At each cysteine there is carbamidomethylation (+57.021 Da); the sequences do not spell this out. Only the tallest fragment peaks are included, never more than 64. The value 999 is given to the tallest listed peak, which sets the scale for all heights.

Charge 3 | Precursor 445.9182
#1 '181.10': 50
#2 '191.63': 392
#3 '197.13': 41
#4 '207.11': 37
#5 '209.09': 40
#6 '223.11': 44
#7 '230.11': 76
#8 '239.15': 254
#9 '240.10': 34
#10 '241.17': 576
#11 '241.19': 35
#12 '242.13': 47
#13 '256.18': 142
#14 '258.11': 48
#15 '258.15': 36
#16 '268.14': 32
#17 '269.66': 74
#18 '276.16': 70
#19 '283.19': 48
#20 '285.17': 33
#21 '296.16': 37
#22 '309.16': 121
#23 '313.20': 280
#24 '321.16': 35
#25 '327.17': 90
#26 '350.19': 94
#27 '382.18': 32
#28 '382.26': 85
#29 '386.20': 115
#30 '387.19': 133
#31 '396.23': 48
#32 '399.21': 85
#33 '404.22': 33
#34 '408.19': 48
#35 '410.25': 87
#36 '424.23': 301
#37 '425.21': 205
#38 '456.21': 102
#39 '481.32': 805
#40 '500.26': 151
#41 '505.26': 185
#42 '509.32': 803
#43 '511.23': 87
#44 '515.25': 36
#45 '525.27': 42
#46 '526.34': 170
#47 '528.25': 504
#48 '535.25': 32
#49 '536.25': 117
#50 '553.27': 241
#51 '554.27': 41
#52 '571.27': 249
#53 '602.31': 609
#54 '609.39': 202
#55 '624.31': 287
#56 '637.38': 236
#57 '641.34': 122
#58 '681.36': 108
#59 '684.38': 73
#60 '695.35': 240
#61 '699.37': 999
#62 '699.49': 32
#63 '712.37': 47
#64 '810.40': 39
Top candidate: VRGPVQPPTQEK [99%]
PTMs: none
Monoisotopic mass: 1334.7306 Da
Share of listed intensity explained: 56%
Protein match: Uncharacterized protein (LMXM_19_0520, E9AS04)
Position in protein: 334-345
Taxon: Leishmania mexicana
Order not shown by the fragments: V1-R2, E11-K12
Peaks accounted for: 197.13 int. PV, 230.11 int. TQ, 239.15 b2-NH3, 240.10 int. QE-H2O, 256.18 b2, 258.11 int. QE, 258.15 y2-H2O, 276.16 y2, 309.16 int. PTQ-H2O, 313.20 b3, 327.17 int. PTQ, 350.19 y6++, 382.26 a4, 386.20 y3-H2O, 387.19 y3-NH3, 404.22 y3, 410.25 b4, 456.21 int. PTQE, 481.32 a5, 505.26 y4, 509.32 b5, 602.31 y5, 609.39 a6, 637.38 b6, 681.36 y6-H2O, 699.37 y6, 810.40 y7-NH3
Probably mixed in: QRNELAAQSYR, charge 3, m/z 445.90; its peaks: 285.17 b2, 399.21 b3, 425.21 y3, 528.25 b4, 553.27 y4, 624.31 y5, 641.34 b5, 695.35 y6, 712.37 b6

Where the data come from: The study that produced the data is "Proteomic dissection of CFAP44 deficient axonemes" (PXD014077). Source organism: Leishmania mexicana MHOM/GT/2001/U1103. Sample conditions: strain: MHOM/GT/2001/U1103 Cas9 T7; material: flagellar skeletons (axonemes) of promastigotes; genotype: parental (Cas9 T7); extract: detergent- and salt-insoluble flagellar skeleton fraction. Peptides were generated by digestion with trypsin. Acquired on Q Exactive with HCD.